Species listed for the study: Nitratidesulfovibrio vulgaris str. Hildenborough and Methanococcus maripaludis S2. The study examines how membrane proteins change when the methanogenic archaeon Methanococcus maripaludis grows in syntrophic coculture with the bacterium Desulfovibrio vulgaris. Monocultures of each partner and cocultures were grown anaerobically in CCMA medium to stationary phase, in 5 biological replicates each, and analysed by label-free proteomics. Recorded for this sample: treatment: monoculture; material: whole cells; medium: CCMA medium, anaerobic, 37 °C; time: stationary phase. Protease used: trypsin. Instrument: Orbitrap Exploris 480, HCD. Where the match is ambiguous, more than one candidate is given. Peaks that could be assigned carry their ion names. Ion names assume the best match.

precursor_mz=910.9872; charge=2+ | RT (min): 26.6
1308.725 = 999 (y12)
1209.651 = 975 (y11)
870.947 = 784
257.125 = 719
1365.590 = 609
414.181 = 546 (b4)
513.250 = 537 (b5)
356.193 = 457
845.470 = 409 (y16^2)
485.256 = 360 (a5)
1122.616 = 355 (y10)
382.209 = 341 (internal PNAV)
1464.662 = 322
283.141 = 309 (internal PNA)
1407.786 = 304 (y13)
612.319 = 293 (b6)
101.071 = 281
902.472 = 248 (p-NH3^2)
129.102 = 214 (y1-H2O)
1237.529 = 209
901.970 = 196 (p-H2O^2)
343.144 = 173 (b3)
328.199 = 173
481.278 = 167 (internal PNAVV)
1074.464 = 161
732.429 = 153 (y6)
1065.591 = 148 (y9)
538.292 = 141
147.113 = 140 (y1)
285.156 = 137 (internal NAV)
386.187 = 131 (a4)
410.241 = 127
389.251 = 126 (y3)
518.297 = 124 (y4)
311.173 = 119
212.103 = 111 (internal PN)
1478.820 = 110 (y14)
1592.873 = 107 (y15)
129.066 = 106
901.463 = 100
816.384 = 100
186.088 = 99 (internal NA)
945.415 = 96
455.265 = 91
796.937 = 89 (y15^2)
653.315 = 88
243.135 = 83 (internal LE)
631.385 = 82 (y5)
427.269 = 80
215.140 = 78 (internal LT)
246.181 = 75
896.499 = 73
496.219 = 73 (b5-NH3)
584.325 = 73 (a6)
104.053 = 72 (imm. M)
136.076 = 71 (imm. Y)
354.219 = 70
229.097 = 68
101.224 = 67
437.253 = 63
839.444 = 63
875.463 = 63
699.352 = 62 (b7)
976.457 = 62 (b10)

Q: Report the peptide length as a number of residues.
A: Peptide length = 17 residues.

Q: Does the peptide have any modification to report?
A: Nope.

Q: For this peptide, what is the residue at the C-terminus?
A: Lysine [K].

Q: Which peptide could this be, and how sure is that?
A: MPNAVVSGGYLTLENKK
Conf.: near certain
Other contenders: n/a
Probably co-isolated: AGQVVGAYEEYDYEVK [z=2] - b2 (129.066), y2 (246.181), b3 (257.125), b4 (356.193), b5 (455.265), y4 (538.292), y5 (653.315), y6 (816.384), y7 (945.415), y8 (1074.464), y9 (1237.529), y11 (1365.590), y12 (1464.662)